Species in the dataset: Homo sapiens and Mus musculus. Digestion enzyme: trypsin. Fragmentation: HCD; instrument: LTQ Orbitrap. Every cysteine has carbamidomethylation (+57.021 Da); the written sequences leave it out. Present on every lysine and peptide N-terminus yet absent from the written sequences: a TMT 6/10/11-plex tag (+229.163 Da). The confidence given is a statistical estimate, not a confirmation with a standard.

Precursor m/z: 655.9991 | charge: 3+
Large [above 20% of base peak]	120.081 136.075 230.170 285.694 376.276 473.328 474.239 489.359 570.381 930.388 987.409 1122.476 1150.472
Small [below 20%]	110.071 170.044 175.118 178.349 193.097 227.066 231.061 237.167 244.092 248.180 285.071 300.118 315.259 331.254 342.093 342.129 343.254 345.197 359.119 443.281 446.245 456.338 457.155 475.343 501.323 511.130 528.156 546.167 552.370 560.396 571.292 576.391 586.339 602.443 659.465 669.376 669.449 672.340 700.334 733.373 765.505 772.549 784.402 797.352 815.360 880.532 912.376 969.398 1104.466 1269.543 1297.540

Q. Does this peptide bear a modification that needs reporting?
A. None to report.

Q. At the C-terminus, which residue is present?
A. Lysine, symbol K.

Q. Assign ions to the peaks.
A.
120.08  imm(F)
136.08  imm(Y)
230.17  intact tag
231.06  internal DD
237.17  y2++
285.69  y3++
342.13  internal PED
345.20  b1
376.28  y1
446.25  a2
457.16  internal PEDD
473.33  y2
474.24  b2
552.37  y3-H2O
570.38  y3
571.29  b3
669.45  y4
672.34  a4
700.33  b4
797.35  b5-H2O
815.36  b5
912.38  b6-H2O
930.39  b6
969.40  b7-H2O
987.41  b7
1122.48  a8
1150.47  b8
1269.54  a9
1297.54  b9

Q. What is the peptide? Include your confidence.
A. DEPEDDGYFVPPK
Posterior probability: 0.99
Competing matches: none found